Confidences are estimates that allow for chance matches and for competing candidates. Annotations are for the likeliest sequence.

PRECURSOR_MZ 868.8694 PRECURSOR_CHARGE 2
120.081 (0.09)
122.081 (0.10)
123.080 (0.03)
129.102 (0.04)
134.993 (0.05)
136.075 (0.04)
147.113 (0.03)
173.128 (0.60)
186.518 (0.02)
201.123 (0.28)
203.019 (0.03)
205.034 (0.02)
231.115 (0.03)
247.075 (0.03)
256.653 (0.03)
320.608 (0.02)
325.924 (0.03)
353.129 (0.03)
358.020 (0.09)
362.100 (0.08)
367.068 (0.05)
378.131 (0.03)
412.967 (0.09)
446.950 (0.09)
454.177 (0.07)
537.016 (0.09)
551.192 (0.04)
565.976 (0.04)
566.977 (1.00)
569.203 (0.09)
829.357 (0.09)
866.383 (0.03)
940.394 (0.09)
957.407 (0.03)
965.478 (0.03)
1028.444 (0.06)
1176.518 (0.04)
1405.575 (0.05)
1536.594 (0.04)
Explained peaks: y1 +K at 147.11, y3 +CC at 353.13, y4 +T at 454.18, y5 +D at 569.20, y7 +FL at 829.36, y8 +Q at 957.41, y9 +A at 1028.44, y12 +DDF at 1405.58, y13 +M at 1536.59, b2 +TV at 201.12, y1-H2O at 129.10, y5-H2O at 551.19, y8-NH3 at 940.39, a2 at 173.13, VM internal at 231.12, MD internal at 247.08, MDD internal at 362.10, DDF internal at 378.13, F immonium at 120.08
First choice: TVMDDFAQFLDTCCK
Est. probability: 0.99
Mass error: -0.8 ppm | Share of listed intensity explained: 48% | Backbone bonds with an ion: 9 of 14 | Species: Mus musculus | Precursor neutral mass: 1735.724 Da

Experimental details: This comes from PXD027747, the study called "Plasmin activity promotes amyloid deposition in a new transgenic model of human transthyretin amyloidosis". The sample was obtained from Mus musculus. Congo red positive areas laser capture microdissected from formalin-fixed paraffin sections, Zwittergent/EDTA extraction, DTT reduction, trypsin digestion; nanoLC Easy-Spray C18 on Q Exactive Plus, HCD top 10. The proteins underwent trypsin digestion. Fragmentation used: HCD.